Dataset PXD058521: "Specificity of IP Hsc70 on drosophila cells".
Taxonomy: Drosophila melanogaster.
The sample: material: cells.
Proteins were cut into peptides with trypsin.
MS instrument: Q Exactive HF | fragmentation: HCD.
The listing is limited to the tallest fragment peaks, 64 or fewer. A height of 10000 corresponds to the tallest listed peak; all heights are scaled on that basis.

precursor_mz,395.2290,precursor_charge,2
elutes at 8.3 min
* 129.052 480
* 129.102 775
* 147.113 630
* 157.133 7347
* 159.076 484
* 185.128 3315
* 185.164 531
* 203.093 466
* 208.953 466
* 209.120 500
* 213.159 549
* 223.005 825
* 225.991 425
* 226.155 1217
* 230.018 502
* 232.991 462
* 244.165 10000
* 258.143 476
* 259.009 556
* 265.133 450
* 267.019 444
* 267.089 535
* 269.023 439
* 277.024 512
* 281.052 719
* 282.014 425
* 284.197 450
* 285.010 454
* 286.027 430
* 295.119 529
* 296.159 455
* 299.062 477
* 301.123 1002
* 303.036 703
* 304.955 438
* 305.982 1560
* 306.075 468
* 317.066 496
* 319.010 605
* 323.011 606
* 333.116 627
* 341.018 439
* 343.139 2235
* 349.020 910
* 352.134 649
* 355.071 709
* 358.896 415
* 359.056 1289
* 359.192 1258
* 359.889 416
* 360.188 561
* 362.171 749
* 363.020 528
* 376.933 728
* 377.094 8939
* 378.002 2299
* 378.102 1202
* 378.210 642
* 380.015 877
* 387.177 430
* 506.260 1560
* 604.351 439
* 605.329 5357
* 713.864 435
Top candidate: ALVFDPK
Certainty: secure
Alternatives: n/a
Elemental formula: C38H60N8O10 | Theoretical neutral mass: 788.4432 Da | Precursor mass error: +0.3 ppm | Matched intensity: 43% | Backbone bonds with an ion: 5 of 6 | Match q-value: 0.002 | Protein match: Elongation factor 1-gamma (eEF1gamma, Q9NJH0) | Residues whose order the peaks leave open: A1-L2
Matched peaks:
* 129.052 480 = n/a
* 129.102 775 = y1-H2O+
* 147.113 630 = y1+
* 157.133 7347 = a2+
* 159.076 484 = n/a
* 185.128 3315 = b2+
* 185.164 531 = n/a
* 203.093 466 = n/a
* 208.953 466 = n/a
* 209.120 500 = n/a
* 213.159 549 = n/a
* 223.005 825 = n/a
* 225.991 425 = n/a
* 226.155 1217 = y2-H2O+
* 230.018 502 = n/a
* 232.991 462 = n/a
* 244.165 10000 = y2+
* 258.143 476 = n/a
* 259.009 556 = n/a
* 265.133 450 = n/a
* 267.019 444 = n/a
* 267.089 535 = n/a
* 269.023 439 = n/a
* 277.024 512 = n/a
* 281.052 719 = n/a
* 282.014 425 = n/a
* 284.197 450 = b3+
* 285.010 454 = n/a
* 286.027 430 = n/a
* 295.119 529 = n/a
* 296.159 455 = n/a
* 299.062 477 = n/a
* 301.123 1002 = n/a
* 303.036 703 = n/a
* 304.955 438 = n/a
* 305.982 1560 = n/a
* 306.075 468 = n/a
* 317.066 496 = n/a
* 319.010 605 = n/a
* 323.011 606 = n/a
* 333.116 627 = n/a
* 341.018 439 = n/a
* 343.139 2235 = n/a
* 349.020 910 = n/a
* 352.134 649 = n/a
* 355.071 709 = n/a
* 358.896 415 = n/a
* 359.056 1289 = n/a
* 359.192 1258 = y3+
* 359.889 416 = n/a
* 360.188 561 = n/a
* 362.171 749 = int VFD
* 363.020 528 = n/a
* 376.933 728 = n/a
* 377.094 8939 = n/a
* 378.002 2299 = n/a
* 378.102 1202 = n/a
* 378.210 642 = n/a
* 380.015 877 = n/a
* 387.177 430 = n/a
* 506.260 1560 = y4+
* 604.351 439 = n/a
* 605.329 5357 = y5+
* 713.864 435 = n/a